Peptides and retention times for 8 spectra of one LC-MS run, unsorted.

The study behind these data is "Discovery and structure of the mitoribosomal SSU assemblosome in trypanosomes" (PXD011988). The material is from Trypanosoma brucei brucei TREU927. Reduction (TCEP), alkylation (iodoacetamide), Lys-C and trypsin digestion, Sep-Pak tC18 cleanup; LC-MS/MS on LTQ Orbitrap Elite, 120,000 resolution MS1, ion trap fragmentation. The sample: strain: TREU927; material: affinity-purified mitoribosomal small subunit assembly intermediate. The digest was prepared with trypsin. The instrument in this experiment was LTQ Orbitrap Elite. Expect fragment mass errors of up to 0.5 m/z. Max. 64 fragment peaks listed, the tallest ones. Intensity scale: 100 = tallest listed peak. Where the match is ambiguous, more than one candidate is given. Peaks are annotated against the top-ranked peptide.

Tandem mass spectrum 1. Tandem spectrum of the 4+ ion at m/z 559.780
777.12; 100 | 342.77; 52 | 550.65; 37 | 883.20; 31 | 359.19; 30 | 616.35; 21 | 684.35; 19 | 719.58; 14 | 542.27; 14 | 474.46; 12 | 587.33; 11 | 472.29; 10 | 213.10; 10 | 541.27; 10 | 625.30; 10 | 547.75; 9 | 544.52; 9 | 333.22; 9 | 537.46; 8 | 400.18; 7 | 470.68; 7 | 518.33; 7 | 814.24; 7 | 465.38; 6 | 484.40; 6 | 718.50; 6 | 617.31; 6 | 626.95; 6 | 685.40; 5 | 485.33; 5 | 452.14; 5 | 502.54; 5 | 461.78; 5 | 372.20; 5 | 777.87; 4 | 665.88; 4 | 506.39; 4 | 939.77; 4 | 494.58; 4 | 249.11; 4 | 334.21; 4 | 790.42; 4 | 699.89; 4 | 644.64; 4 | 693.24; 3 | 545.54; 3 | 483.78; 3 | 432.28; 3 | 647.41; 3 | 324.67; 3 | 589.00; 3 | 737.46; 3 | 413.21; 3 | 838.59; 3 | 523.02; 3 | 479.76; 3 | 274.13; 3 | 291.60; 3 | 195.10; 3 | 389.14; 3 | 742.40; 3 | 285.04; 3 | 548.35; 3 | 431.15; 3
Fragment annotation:
342.77 → y6++
359.19 → y3
372.20 → a3
400.18 → b3
472.29 → y4
550.65 → b15+++
587.33 → y5
616.35 → b11-H2O++
625.30 → b11++
684.35 → y6
685.40 → y6 isotope
699.89 → y13++
719.58 → b13++
777.12 → b14++
883.20 → b16++
Best match: DRQPLDLKPGEMGDPDIPSR
Estimated confidence: 99%
tR = 32.6 min

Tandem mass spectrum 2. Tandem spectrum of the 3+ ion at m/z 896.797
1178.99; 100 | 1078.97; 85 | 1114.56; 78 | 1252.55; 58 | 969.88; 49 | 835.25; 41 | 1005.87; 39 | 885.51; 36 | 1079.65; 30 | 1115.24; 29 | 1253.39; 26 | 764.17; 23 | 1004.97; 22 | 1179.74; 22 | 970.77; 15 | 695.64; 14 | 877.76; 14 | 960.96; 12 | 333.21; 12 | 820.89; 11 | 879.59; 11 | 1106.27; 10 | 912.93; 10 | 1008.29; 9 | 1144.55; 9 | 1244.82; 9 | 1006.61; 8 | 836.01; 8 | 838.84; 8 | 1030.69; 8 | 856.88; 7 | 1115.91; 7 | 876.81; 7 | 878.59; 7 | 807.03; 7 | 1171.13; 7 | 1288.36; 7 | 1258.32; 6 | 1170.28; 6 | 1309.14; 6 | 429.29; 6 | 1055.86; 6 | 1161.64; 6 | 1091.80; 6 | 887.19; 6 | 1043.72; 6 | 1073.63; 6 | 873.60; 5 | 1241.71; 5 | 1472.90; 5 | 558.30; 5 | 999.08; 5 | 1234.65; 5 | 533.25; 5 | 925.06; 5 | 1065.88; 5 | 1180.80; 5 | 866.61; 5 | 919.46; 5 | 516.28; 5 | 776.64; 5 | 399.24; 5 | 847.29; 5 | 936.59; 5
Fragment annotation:
333.21 → b3
516.28 → b5-NH3
533.25 → b5
695.64 → y12++
764.17 → y13++
820.89 → y14++
835.25 → y22+++ or b16++
847.29 → b8-H2O
912.93 → y16++
919.46 → b9-NH3
936.59 → b9
960.96 → y17-H2O++ or y17-NH3++
969.88 → y17++
1004.97 → y18++
1078.97 → y19++
1106.27 → b21-H2O++
1114.56 → y20++
1115.24 → b21++
1144.55 → b11-H2O
1178.99 → y21++
1252.55 → y22++
Best match: NAFEAFANALLHSVSPFMAPLRER
Estimated confidence: 99%
tR = 95.1 min

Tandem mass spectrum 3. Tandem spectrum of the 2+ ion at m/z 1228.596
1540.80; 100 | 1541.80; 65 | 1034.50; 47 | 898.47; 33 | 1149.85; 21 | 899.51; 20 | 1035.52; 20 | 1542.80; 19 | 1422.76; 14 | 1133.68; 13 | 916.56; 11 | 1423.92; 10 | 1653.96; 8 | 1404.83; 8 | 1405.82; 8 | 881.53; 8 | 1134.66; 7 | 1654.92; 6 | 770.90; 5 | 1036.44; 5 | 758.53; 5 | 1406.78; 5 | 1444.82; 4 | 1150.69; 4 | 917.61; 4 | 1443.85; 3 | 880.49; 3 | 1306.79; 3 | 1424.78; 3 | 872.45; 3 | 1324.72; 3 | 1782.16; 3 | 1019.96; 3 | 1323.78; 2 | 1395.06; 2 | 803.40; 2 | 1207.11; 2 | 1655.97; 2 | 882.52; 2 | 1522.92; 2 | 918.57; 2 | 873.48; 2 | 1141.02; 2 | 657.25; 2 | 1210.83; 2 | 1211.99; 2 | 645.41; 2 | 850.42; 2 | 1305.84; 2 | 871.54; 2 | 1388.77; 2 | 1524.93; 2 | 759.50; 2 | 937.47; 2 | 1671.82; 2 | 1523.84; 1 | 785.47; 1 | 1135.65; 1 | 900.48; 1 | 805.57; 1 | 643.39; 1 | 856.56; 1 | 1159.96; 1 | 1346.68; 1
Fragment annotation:
770.90 → y14++
785.47 → b8-H2O
803.40 → b8
850.42 → y7
898.47 → b9-H2O
916.56 → b9
917.61 → b9 isotope
937.47 → y8
1034.50 → y9
1035.52 → y9 isotope
1133.68 → y10
1134.66 → y10 isotope
1149.85 → y21++
1306.79 → b13-NH3
1323.78 → b13
1404.83 → b14-H2O
1422.76 → b14
1423.92 → b14 isotope
1443.85 → y13
1522.92 → y14-H2O
1540.80 → y14
1541.80 → y14 isotope
1653.96 → y15
1654.92 → y15 isotope
Best match: GTPYGAQQLPPNVVPSSMEEAQR
Estimated confidence: 99%
tR = 43.6 min

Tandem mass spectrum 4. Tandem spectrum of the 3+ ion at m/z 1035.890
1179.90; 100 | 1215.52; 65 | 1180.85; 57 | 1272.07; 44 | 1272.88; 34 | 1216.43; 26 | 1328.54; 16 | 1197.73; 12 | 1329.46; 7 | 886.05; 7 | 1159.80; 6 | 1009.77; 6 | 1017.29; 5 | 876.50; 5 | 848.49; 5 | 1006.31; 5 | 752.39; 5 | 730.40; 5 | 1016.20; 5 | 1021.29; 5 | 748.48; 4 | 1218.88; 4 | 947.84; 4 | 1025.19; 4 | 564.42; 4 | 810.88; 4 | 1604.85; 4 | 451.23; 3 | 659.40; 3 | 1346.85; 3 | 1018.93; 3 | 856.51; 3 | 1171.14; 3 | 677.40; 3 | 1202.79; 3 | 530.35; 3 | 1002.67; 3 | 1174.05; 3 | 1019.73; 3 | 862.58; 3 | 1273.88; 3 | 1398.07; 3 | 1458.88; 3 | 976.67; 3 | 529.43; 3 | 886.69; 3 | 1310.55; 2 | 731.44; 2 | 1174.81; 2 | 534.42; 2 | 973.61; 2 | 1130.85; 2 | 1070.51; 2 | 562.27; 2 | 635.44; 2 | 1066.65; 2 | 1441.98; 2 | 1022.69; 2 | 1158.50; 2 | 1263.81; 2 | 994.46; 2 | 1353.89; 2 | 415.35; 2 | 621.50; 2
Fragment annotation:
451.23 → b4
534.42 → y4
564.42 → b5
621.50 → y5
659.40 → b6-H2O
677.40 → b6
730.40 → b7-H2O
731.44 → b7-H2O isotope
748.48 → b7
862.58 → y7
976.67 → b9
1016.20 → y16++
1179.90 → y19++
1215.52 → y20++
1272.07 → y21++
1328.54 → y22++
1346.85 → y11
Best match: TSDFLLAPMVHYLDREELLQLSLFVR
Estimated confidence: 99%
tR = 90.8 min

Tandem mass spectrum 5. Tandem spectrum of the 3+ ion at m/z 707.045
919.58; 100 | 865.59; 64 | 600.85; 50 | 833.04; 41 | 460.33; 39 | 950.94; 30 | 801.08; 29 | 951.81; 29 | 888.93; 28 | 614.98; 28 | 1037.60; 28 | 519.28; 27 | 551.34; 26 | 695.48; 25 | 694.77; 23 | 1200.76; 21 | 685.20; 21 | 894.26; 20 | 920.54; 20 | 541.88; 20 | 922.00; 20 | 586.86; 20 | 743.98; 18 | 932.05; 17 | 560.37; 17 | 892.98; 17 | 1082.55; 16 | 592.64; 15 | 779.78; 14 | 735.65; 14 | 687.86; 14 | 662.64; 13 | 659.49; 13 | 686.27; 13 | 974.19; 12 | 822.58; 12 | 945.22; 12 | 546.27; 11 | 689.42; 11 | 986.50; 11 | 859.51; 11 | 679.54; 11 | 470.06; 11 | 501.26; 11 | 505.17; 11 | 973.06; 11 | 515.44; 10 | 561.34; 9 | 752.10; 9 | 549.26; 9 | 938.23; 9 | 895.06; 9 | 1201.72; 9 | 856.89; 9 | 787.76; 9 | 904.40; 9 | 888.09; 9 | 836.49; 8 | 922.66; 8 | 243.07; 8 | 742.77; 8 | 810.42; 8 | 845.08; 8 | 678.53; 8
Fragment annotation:
460.33 → y7++
519.28 → b9++
541.88 → y8++
546.27 → y4
600.85 → b10++
659.49 → y5
787.76 → b13++
810.42 → b7
822.58 → y6
919.58 → y7
920.54 → y7 isotope
973.06 → b16++
1037.60 → b9
1082.55 → y8
1200.76 → b10
1201.72 → b10 isotope
Best match: VPHSLIYNIYPYLEEIR
Estimated confidence: 99%
tR = 68.1 min

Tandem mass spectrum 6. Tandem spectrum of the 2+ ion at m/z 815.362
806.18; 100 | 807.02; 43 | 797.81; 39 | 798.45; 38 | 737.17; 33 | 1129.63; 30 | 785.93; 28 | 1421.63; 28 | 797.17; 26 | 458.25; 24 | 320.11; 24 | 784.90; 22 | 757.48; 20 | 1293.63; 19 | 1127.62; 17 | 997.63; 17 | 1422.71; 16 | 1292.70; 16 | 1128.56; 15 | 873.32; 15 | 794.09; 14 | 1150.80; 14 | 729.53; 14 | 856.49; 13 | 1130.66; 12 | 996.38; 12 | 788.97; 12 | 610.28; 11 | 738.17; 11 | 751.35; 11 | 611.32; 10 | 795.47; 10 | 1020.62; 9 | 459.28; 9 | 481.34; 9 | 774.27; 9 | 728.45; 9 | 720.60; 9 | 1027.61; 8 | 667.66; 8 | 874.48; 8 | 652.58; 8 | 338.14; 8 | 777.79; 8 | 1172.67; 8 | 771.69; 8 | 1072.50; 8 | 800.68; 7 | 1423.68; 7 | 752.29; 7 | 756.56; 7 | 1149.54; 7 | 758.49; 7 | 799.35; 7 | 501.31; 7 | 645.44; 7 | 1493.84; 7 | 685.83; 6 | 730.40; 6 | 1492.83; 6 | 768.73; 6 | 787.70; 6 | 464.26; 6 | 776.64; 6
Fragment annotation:
338.14 → b3
464.26 → y4-NH3
481.34 → y4
501.31 → b4
610.28 → y5
645.44 → b6
757.48 → y6
758.49 → y6 isotope
774.27 → b7
806.18 → p-H2O++
856.49 → y7
873.32 → b8
874.48 → b8 isotope
1020.62 → b9
1072.50 → y9
1129.63 → y10
1130.66 → y10 isotope
1149.54 → b10
1292.70 → y11
1421.63 → y12
1422.71 → y12 isotope
1492.83 → y13
1493.84 → y13 isotope
Best match: HAEYGSEVFEYNGK
Estimated confidence: 99%
tR = 23.2 min

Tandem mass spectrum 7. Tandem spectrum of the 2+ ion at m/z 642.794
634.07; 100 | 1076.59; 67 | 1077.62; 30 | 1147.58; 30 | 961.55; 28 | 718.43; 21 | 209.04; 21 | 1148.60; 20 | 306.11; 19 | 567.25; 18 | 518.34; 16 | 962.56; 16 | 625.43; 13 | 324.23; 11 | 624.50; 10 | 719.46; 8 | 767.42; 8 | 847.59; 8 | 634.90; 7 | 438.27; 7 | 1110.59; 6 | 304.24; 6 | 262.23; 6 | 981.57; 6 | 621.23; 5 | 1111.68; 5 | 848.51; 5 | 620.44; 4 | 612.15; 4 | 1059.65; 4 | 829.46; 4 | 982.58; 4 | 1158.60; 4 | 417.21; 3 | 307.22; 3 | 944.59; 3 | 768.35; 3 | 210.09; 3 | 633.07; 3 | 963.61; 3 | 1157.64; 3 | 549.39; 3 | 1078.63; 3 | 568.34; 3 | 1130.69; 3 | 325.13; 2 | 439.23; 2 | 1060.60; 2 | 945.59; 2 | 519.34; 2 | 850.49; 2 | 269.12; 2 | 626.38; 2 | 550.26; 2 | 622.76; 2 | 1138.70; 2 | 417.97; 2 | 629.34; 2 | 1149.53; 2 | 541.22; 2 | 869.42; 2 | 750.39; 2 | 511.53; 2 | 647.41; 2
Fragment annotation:
209.04 → b2
304.24 → y2
306.11 → b3-H2O
324.23 → b3
417.21 → y3
438.27 → b4
439.23 → b4 isotope
518.34 → y4
519.34 → y4 isotope
549.39 → b5-H2O
567.25 → b5
568.34 → b5 isotope
620.44 → b6-H2O
621.23 → b6-NH3
634.07 → p-H2O++
718.43 → y6
719.46 → y6 isotope
750.39 → b7-NH3
767.42 → b7
768.35 → b7 isotope
829.46 → y7-H2O
847.59 → y7
848.51 → y7 isotope
850.49 → b8-H2O
944.59 → y8-NH3
945.59 → y8-NH3 isotope
961.55 → y8
962.56 → y8 isotope
981.57 → b9
982.58 → b9 isotope
1076.59 → y9
1077.62 → y9 isotope
1110.59 → b10
1111.68 → b10 isotope
1147.58 → y10
1148.60 → y10 isotope
Best match: HADNEAETIER
Estimated confidence: 99%
tR = 4.5 min

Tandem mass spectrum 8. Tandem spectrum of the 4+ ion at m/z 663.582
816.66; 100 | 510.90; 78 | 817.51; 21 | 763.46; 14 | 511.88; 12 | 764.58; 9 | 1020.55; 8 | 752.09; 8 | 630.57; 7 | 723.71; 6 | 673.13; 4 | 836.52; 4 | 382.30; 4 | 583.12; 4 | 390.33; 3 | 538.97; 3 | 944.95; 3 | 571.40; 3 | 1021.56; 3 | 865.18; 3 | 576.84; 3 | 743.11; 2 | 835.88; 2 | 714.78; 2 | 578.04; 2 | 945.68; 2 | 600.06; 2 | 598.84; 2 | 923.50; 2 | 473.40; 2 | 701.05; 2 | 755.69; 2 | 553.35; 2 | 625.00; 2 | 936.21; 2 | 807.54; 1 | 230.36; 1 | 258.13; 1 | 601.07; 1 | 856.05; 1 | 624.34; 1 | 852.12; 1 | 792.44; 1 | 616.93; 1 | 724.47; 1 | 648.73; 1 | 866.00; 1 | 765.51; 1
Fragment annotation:
382.30 → y6++
390.33 → y3
510.90 → y8++
673.13 → b13++
723.71 → b14++
743.11 → b15-H2O++
752.09 → b15++
763.46 → y6
764.58 → y6 isotope
816.66 → b16++
865.18 → b17++
944.95 → b18++
1020.55 → y8
1021.56 → y8 isotope
Best match: GGKPPNPSVHPYLTGEPC(cam)PLYGWK
Estimated confidence: 99%
tR = 39.8 min